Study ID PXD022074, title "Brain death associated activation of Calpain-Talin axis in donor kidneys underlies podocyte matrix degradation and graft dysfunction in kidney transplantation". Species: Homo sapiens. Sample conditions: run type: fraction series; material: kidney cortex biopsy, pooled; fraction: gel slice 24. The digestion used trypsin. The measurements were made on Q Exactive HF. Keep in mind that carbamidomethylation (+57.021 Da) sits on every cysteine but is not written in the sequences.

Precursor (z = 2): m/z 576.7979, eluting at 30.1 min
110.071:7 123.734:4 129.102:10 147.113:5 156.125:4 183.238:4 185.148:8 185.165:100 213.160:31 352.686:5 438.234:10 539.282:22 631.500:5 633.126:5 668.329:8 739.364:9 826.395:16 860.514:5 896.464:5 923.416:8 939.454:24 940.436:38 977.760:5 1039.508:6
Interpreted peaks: 147.113 (y1), 438.234 (y4), 539.282 (y5), 668.329 (y6), 739.364 (y7), 826.395 (y8), 940.436 (y9), 1039.508 (y10), 213.160 (b2), 129.102 (y1-H2O), 923.416 (y9-NH3), 185.165 (a2)
First choice: IVNSAQ[Deamidated]TGSFK
Estimated confidence: confident
Formula: C50H81N13O18
Explained intensity: 77%
Bond coverage: 8 of 10
Species: Homo sapiens
Order not fixed by the main ion series: G8-F10